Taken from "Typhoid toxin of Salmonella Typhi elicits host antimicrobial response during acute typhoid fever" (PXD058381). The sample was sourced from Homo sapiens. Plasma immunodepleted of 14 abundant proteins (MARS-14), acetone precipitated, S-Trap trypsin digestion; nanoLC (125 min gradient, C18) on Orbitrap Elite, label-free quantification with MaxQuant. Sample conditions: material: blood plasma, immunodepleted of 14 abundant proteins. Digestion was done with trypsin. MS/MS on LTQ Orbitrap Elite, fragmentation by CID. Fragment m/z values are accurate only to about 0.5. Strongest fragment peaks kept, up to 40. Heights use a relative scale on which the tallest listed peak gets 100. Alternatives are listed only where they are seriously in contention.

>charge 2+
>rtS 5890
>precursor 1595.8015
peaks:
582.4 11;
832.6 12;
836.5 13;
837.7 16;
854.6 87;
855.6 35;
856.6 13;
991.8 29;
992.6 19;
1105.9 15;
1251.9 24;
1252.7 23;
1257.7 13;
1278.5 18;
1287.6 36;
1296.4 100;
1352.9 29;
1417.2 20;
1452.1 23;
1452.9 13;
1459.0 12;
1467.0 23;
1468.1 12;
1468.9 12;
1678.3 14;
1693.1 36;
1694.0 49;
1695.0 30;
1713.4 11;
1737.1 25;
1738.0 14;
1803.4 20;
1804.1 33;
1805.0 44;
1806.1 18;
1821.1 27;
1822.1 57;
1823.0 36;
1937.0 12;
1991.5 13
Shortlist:
1. GTEAAAVPEVELSDQPEN(+0.98)TFLHPIIQIDR	45%
2. GTEAAAVPEVELSDQPENTFLHPIIQ(+0.98)IDR	20%
3. GTEAAAVPEVELSDQ(+0.98)PENTFLHPIIQIDR	15%
4. something else	20%
Localization is not certain.
Observed mass: 3189.588 Da
Fragment assignments under the best match: 854.6: y(7); 991.8: y(8); 1251.9: y(10); 1352.9: y(11); 1694.0: y(14); 1822.1: y(15); 1937.0: y(16); 1296.4: y(22)²⁺; 836.5: y(7)-H2O; 1804.1: y(15)-H2O; 1805.0: y(15)-NH3; 582.4: b(7)-H2O; 1821.1: b(18)-H2O; 855.6: y(7) isotope; 992.6: y(8) isotope; 1252.7: y(10) isotope; 1695.0: y(14) isotope; 1806.1: y(15)-NH3 isotope; 1823.0: y(15) isotope